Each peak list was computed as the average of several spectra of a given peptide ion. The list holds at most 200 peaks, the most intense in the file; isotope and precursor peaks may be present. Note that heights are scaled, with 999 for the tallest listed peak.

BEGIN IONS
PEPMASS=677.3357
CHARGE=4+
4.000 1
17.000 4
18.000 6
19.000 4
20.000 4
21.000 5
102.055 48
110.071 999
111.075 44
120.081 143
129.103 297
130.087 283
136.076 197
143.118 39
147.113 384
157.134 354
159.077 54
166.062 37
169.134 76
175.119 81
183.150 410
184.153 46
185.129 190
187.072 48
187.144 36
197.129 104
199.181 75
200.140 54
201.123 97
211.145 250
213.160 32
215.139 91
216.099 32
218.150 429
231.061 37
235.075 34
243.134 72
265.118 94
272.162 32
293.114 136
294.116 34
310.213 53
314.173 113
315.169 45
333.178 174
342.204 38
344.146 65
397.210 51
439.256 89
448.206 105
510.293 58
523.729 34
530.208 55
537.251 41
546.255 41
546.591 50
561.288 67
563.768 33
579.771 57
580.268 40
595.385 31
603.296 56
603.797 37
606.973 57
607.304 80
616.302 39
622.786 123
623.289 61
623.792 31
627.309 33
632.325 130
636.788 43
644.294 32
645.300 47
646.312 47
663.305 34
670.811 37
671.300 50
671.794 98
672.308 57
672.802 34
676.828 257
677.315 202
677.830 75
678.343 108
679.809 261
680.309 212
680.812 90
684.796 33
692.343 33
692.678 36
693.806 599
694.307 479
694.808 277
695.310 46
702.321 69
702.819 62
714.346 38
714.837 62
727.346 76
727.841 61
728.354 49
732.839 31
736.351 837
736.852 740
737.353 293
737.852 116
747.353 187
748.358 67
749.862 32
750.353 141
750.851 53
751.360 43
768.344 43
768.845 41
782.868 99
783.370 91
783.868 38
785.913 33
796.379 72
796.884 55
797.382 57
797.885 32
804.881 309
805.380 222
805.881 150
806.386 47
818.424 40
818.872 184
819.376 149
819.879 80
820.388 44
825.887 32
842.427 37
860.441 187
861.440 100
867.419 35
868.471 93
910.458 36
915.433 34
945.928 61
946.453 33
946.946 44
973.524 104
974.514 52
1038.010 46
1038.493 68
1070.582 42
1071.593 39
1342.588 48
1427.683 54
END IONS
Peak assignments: 147.113 (y(1) +K) | 218.150 (y(2) +A) | 333.178 (y(3) +D) | 448.206 (y(4) +D) | 561.288 (y(5) +L) | 632.325 (y(6) +A) | 747.353 (y(7) +D) | 860.441 (y(8) +I) | 973.524 (y(9) +L) | 1070.582 (y(10) +P) | 185.129 (b(2) +AI) | 1038.010 (b(19)^2) | 129.103 (y(1)-H2O) | 130.087 (y(1)-NH3) | 200.140 (y(2)-H2O) | 201.123 (y(2)-NH3) | 315.169 (y(3)-H2O) | 842.427 (y(8)-H2O) | 915.433 (b(17)-NH3^2) | 157.134 (a(2)) | 159.077 (GT internal) | 183.150 (PL-CO internal) | 187.072 (DA internal) | 211.145 (PL internal) | 231.061 (DD internal) | 272.162 (LGT internal) | 342.204 (LID internal) | 344.146 (LDD internal) | 439.256 (PLID internal) | 510.293 (PLIDA internal) | 110.071 (imm. H) | 136.076 (imm. Y) | 111.075 (imm. H isotope) | 184.153 (PL-CO internal isotope) | 748.358 (y(7) isotope) | 861.440 (y(8) isotope) | 974.514 (y(9) isotope) | 1071.593 (y(10) isotope)
Top hit: AIELLGTMQGGYNIHPLIDALDDAK plus a potassium ion in place of a proton (+37.956 Da), site not determined
Reliability: confident
Close rivals: none in contention
Protein's organism: Escherichia coli

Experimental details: Source species: Escherichia coli. Precursor fragmentation: HCD.